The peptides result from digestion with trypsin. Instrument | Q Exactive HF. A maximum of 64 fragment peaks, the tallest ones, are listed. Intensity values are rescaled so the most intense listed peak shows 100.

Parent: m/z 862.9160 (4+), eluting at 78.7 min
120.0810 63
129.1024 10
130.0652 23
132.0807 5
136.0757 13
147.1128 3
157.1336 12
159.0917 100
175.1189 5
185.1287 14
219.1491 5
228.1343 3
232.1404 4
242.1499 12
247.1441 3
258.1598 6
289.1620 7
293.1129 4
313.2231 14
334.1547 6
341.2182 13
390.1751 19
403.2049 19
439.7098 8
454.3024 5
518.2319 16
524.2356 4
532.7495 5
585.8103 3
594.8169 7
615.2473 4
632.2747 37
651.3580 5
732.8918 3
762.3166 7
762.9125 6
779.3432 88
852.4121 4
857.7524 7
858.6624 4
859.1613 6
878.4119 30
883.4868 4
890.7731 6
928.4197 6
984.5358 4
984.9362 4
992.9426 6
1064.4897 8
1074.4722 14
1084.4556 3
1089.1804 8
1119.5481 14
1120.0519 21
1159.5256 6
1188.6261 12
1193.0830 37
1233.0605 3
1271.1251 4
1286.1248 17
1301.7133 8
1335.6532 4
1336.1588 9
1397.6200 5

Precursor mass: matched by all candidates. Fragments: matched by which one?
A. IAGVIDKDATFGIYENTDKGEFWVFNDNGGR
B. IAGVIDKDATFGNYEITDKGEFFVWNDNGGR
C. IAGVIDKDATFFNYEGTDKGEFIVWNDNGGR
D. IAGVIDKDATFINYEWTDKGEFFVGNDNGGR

Answer: A

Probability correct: 0.99
Interpreted peaks:
  159.0917 immonium W
  779.3432 y7
  120.0810 immonium F
  1193.0830 b22^2+
  632.2747 y6
  878.4119 y8
  1120.0519 b21^2+ M+1
  403.2049 y4
  390.1751 y7^2+
  1286.1248 b23^2+
  518.2319 y5
  313.2231 a4
  185.1287 b2
  1074.4722 y18^2+
  1119.5481 b21^2+
  136.0757 immonium Y
  341.2182 b4
  157.1336 a2
  1188.6261 b12
  242.1499 b3
  1336.1588 b24^2+ M+1
  1301.7133 b13
  1064.4897 y9
  439.7098 y8^2+
  289.1620 y3
  594.8169 b12^2+
  762.3166 y7-NH3
  857.7524 b23^3+
  890.7731 b24^3+
  928.4197 y16^2+
  1159.5256 y20^2+
  334.1547 internal FW
  992.9426 y17^2+
  1397.6200 y12
  651.3580 b13^2+
  532.7495 y9^2+
  219.1491 internal VF-CO
  175.1189 y1
  454.3024 b5
  984.5358 b10
  858.6624 parent-NH3^4+
  615.2473 y6-NH3
  1335.6532 b24^2+
  883.4868 b9
  524.2356 y9-NH3^2+
  293.1129 internal YE
  232.1404 y2
  585.8103 b12-H2O^2+
  732.8918 b14^2+
  1233.0605 y21^2+
  228.1343 internal AGV
  247.1441 internal VF